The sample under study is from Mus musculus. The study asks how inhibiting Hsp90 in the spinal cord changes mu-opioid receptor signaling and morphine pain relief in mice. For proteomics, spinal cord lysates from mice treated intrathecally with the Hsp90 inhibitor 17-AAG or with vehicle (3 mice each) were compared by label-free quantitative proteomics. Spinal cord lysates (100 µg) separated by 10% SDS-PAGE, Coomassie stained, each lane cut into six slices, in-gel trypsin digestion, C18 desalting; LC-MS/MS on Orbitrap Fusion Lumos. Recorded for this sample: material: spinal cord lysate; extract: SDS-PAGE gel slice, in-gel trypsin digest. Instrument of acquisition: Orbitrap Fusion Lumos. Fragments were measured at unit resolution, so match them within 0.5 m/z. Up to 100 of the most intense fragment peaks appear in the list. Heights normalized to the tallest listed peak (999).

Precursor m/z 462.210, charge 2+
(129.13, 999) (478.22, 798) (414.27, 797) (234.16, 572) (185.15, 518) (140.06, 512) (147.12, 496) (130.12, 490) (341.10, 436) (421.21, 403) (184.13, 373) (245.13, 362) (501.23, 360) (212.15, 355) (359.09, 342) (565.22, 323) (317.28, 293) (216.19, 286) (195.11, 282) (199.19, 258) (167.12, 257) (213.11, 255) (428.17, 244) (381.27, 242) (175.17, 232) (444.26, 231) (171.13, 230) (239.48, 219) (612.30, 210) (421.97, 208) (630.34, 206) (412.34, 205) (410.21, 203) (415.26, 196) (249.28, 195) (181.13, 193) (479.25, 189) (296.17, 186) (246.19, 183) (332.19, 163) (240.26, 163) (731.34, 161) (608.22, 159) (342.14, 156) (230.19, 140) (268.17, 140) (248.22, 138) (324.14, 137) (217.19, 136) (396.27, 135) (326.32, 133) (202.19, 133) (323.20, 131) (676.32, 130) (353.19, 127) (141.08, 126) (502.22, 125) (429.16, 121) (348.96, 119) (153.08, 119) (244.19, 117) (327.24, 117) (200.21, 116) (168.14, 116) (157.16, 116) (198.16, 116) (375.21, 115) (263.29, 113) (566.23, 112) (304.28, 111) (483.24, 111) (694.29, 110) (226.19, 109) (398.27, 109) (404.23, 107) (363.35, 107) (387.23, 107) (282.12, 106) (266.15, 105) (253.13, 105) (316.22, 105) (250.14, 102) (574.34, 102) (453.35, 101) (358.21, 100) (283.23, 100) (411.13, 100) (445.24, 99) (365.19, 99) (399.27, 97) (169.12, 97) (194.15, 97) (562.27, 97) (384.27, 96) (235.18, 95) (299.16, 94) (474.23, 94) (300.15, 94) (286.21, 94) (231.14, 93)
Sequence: QTESPM[+15.9949]SK - 99%
Mods: oxidation on M6 | Bonds covered: 6 of 7 | Organism: Mus musculus | Precursor neutral mass: 922.405 Da | Residues the ladder does not order: Q1-T2
Ions assigned: 147.12 = y1 | 234.16 = y2 | 381.27 = y3 | 478.22 = y4 | 565.22 = y5 | 694.29 = y6 | 230.19 = b2 | 359.09 = b3 | 129.13 = y1-H2O | 212.15 = b2-H2O | 341.10 = b3-H2O | 428.17 = b4-H2O | 202.19 = a2 | 453.35 = prec-H2O++ | 479.25 = y4 isotope | 566.23 = y5 isotope